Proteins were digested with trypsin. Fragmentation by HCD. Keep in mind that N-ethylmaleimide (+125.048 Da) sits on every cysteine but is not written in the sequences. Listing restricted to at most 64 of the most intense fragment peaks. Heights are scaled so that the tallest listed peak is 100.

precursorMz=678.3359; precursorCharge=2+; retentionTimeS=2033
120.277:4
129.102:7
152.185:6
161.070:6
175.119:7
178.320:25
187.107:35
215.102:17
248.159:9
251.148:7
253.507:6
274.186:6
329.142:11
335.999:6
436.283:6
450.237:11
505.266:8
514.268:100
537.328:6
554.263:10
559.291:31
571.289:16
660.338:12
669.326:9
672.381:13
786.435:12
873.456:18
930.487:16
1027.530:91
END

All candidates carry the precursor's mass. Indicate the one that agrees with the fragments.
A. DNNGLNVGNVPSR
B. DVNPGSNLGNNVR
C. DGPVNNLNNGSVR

Option B, DVNPGSNLGNNVR. The matched b and y ions number 1 for A, 12 for B and 3 for C.

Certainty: high
Marked peaks: y1 = 175.12 | y2 = 274.19 | y5 = 559.29 | y6 = 672.38 | y7 = 786.44 | y8 = 873.46 | y9 = 930.49 | y10 = 1027.53 | y10^2 = 514.27 | y11^2 = 571.29 | b2 = 215.10 | b3 = 329.14 | y10-18^2 = 505.27 | a2 = 187.11 | precursor-18^2 = 669.33